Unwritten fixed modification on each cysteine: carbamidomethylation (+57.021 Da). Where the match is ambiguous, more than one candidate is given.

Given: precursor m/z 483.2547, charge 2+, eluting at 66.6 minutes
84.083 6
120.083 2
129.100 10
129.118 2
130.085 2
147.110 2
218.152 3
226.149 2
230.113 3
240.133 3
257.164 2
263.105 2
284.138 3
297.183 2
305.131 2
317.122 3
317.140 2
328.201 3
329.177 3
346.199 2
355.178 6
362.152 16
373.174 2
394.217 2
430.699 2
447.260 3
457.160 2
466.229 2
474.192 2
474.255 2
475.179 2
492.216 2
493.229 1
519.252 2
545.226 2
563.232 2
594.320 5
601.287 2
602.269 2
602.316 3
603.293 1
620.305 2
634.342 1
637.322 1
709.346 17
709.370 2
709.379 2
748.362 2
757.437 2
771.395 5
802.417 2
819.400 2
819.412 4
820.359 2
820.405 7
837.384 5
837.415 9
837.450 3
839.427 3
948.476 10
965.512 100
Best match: KQDFTQAK - very high, 99%
Bond coverage: 7 of 7 | Stretches of unproven order: none
Ions assigned:
965.512 → p
709.346 → y6
837.415 → y7
355.178 → y6++
594.320 → y5
329.177 → y3-NH3
240.133 → b2-NH3
218.152 → y2
447.260 → y4
620.305 → b5
819.400 → b7
257.164 → b2
474.255 → p-H2O++
130.085 → y1-NH3
519.252 → b4
748.362 → b6
120.083 → imm(F)

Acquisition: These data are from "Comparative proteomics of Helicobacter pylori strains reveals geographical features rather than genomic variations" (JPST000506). Experimental condition: organism: Helicobacter pylori. enzyme=trypsin.